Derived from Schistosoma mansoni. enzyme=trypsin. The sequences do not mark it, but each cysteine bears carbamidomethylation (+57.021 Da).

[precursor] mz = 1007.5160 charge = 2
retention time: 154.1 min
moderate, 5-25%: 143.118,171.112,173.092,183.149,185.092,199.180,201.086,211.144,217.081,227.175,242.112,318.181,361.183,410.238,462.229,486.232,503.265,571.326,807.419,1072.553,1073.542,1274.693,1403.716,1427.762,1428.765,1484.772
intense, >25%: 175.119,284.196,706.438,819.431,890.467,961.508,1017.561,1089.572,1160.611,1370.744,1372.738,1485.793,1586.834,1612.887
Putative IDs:
#1 EALDTGGPLAQAAPFLTGER (prob. 99%)
Precursor error: +0.4 ppm; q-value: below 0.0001; Residues the ladder does not order: E1-A2, L3-T5, P8-L9, P14-L16, G18-E19
Peak annotations:
| m/z | ion |
|---|---|
| 173.09 | a2 |
| 175.12 | y1 |
| 183.15 | PL-28 internal |
| 201.09 | b2 |
| 211.14 | PL internal |
| 217.08 | DT internal |
| 361.18 | y3 |
| 410.24 | PLAQ internal |
| 462.23 | y4 |
| 819.43 | y7 |
| 890.47 | y8 |
| 961.51 | y9 |
| 1072.55 | y10-17 |
| 1089.57 | y10 |
| 1160.61 | y11 |
| 1370.74 | y13 |
| 1427.76 | y14 |
| 1428.77 | y14 13C |
| 1484.77 | y15 |